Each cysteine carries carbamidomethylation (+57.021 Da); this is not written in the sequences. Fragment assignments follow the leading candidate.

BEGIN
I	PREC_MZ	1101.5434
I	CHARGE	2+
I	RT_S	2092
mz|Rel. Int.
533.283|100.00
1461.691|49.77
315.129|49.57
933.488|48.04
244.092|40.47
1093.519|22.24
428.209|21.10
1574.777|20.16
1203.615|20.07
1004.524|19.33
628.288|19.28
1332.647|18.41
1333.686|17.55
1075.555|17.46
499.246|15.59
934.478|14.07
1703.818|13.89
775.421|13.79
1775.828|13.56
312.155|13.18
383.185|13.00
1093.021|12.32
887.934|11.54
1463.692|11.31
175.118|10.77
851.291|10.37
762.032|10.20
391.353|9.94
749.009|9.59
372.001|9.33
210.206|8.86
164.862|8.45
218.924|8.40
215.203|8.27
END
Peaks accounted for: y4 = 533.283 | y13 = 1461.691 | b4 = 315.129 | y8 = 933.488 | b3 = 244.092 | p-NH3++ isotope = 1093.519 | b5 = 428.209 | y14 = 1574.777 | y11 = 1203.615 | y9 = 1004.524 | b7 = 628.288 | y12 = 1332.647 | y10 = 1075.555 | b6 = 499.246 | y15 = 1703.818 | y6 = 775.421 | p-NH3++ = 1093.021 | y16++ = 887.934 | y1 = 175.118
Rank 1: DGAALAELEEQAASANKPNFR (prob. 99%)
Molecular formula: C93H148N28O34; Calculated monoisotopic mass: 2201.0713 Da; Protein: A-kinase anchor protein 4 (AKAP4, Q5JQC9); Observed mass: 2201.072 Da; Order not shown by the fragments: D1-A3, S14-A15, N16-K17, P18-F20

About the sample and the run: The sample was sourced from Homo sapiens. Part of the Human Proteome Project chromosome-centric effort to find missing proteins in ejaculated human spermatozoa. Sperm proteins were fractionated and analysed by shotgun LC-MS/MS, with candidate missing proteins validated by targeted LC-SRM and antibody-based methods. Recorded for this sample: material: ejaculated spermatozoa. The experiment used HCD for fragmentation.